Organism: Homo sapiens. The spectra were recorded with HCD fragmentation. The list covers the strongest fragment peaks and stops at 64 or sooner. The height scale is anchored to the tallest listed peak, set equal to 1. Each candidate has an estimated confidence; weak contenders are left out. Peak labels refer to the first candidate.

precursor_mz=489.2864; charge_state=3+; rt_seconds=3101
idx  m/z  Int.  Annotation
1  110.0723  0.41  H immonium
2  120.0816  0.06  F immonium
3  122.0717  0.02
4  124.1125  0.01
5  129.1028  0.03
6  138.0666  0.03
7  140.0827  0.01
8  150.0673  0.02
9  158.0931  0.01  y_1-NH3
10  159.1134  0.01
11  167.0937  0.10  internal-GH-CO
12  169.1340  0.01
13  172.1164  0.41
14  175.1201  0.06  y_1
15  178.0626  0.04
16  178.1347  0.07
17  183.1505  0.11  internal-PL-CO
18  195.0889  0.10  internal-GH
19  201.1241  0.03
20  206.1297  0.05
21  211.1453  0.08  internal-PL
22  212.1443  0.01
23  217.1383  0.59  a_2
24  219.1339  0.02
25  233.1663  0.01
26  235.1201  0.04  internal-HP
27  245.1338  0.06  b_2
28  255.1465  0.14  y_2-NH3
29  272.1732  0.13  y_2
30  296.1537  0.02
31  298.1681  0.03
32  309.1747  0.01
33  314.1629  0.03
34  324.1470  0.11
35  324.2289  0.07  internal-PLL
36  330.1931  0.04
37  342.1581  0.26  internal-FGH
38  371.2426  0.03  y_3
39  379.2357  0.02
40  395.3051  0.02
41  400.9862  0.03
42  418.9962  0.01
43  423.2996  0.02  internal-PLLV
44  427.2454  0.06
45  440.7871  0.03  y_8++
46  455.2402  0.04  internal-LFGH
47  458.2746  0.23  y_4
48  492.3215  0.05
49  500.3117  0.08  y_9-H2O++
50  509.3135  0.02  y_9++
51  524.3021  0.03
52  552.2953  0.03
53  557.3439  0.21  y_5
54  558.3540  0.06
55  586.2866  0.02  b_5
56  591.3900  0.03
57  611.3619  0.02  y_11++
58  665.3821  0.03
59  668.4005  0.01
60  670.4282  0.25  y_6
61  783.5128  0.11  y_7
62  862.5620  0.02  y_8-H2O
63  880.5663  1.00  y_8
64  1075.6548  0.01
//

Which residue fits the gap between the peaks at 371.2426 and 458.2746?
The gap equals 87.0320 and corresponds to serine (S), which has a residue mass of 87.0320.

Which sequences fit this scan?
#1 MLFGHPLLVSVPR (confident, 99%)

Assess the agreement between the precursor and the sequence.
Computed m/z 489.2831, giving +6.7 ppm error.

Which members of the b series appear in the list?
b2 and b5.